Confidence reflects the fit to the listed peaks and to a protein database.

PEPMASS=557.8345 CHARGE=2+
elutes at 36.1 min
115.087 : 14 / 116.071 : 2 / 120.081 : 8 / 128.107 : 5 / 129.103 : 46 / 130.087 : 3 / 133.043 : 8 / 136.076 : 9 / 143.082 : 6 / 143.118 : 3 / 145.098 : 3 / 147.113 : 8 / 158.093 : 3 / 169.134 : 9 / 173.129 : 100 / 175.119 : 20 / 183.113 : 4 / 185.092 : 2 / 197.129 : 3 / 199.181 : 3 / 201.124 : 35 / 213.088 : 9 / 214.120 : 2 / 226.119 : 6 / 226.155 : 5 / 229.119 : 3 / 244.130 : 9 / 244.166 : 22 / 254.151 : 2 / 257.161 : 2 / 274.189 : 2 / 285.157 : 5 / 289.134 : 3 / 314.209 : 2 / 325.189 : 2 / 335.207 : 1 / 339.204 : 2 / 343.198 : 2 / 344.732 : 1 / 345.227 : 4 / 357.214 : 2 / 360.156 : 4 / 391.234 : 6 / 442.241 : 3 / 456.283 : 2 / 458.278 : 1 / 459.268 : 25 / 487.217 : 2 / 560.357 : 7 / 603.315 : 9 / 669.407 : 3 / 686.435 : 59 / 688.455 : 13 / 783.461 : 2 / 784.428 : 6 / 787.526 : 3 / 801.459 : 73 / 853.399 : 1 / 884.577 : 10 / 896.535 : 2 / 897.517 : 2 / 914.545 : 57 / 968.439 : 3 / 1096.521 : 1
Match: SIIDKVNAVR (0.99)
PTMs: none
Bond coverage: 7 of 9
Residues whose order the peaks leave open: S1-I2, K5-V6
Peaks accounted for:
158.093	y1-NH3
173.129	a2
175.119	y1
183.113	b2-H2O
201.124	b2
214.120	internal VN
229.119	internal ID
244.130	internal DK
257.161	y2-NH3
274.189	y2
285.157	internal VNA
314.209	b3
335.207	y6-NH3²⁺
345.227	y3
357.214	internal IDK
442.241	y4-NH3
456.283	internal IDKV
459.268	y4
669.407	y6-NH3
686.435	y6
784.428	y7-NH3
801.459	y7
896.535	y8-H2O
897.517	y8-NH3
914.545	y8
Probable co-eluting peptide: AAVTAC[Carbamidomethyl]KDSYPDFPK (3+), giving b2 143.082, y1 147.113, y2 244.166, b4 343.198, y3 391.234, y5 603.315, y8 968.439

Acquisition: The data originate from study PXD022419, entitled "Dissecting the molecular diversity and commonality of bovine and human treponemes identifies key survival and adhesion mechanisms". Sample conditions: material: cell pellet. Enzyme: trypsin. The data come from Q Exactive.